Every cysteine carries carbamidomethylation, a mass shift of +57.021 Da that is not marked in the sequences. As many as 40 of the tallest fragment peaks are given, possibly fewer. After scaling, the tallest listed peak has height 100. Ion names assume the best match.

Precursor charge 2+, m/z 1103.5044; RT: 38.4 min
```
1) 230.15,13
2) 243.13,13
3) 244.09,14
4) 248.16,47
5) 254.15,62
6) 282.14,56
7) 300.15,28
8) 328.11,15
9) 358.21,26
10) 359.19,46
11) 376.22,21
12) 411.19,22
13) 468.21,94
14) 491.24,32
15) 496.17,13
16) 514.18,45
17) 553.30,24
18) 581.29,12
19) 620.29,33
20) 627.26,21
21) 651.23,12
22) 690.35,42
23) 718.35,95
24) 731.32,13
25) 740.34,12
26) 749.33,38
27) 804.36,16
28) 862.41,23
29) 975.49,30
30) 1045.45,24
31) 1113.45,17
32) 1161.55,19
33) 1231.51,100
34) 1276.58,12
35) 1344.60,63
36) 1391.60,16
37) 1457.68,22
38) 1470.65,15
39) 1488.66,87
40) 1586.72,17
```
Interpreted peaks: 248.16 (y2) | 376.22 (y3) | 491.24 (y4) | 620.29 (y5) | 749.33 (y6) | 862.41 (y7) | 975.49 (y8) | 1161.55 (y10) | 1276.58 (y11) | 1391.60 (y12) | 1488.66 (y13) | 300.15 (b3) | 411.19 (b4) | 468.21 (b5) | 581.29 (b6) | 718.35 (b7) | 1045.45 (b10) | 1231.51 (b12) | 1344.60 (b13) | 1457.68 (b14) | 1586.72 (b15) | 230.15 (y2-H2O) | 358.21 (y3-H2O) | 359.19 (y3-NH3) | 731.32 (y6-H2O) | 1470.65 (y13-H2O) | 804.36 (y14-H2O 2+) | 282.14 (b3-H2O) | 553.30 (a6) | 690.35 (a7) | 243.13 (int(LE)) | 244.09 (int(DQ)) | 328.11 (int(PDD)) | 514.18 (int(PDDAD)) | 627.26 (int(PDDADL))
Proposed peptide: EGIE[Dehydrated]GIHPDDADLLEEDQTK
Posterior probability: 55%
Other possibilities: EGIEGIHPD[Dehydrated]DADLLEEDQTK, 5%; E[Dehydrated]GIEGIHPDDADLLEEDQTK, 5%
Same sequence; the site is what is uncertain.
Observed mass: 2204.994 Da

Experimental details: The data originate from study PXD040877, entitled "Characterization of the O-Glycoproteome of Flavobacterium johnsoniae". The sample analysed here came from Flavobacterium johnsoniae UW101. Recorded for this sample: strain: UW101; material: soluble fraction; extract: SDS-PAGE gel bands, trypsin digest. Cleavage enzyme: trypsin. The experiment used Orbitrap Fusion Lumos as its mass spectrometer.